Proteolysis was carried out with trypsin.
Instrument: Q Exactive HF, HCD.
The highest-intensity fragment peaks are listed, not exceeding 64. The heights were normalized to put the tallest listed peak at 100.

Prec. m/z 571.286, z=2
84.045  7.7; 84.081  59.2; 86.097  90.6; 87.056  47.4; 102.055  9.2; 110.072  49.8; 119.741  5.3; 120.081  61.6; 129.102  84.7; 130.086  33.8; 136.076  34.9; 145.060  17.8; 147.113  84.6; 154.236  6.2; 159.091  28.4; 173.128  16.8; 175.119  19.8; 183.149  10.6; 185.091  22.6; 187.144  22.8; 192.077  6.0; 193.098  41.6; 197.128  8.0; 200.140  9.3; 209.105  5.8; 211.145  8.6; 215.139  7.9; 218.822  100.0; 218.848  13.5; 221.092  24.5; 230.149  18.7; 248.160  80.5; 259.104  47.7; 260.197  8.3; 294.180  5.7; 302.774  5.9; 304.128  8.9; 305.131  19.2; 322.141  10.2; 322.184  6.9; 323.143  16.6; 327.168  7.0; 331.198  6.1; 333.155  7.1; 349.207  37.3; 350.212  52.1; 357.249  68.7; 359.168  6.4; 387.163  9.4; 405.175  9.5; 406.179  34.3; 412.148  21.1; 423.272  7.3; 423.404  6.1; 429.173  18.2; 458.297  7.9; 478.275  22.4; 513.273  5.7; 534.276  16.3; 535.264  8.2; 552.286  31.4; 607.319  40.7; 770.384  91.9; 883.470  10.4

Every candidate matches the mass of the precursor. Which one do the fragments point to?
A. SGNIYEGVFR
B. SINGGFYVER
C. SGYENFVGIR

A, namely SGNIYEGVFR. Compare the matched b and y ions: 8 for A, 2 for B and 2 for C.

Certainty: 0.99
Ion assignments: 175.119 y_1; 322.184 y_2; 478.275 y_4; 607.319 y_5; 770.384 y_6; 883.470 y_7; 145.060 b_2; 259.104 b_3; 84.045 imm(E-18); 86.097 imm(L/I); 87.056 imm(N); 102.055 imm(E); 120.081 imm(F); 136.076 imm(Y)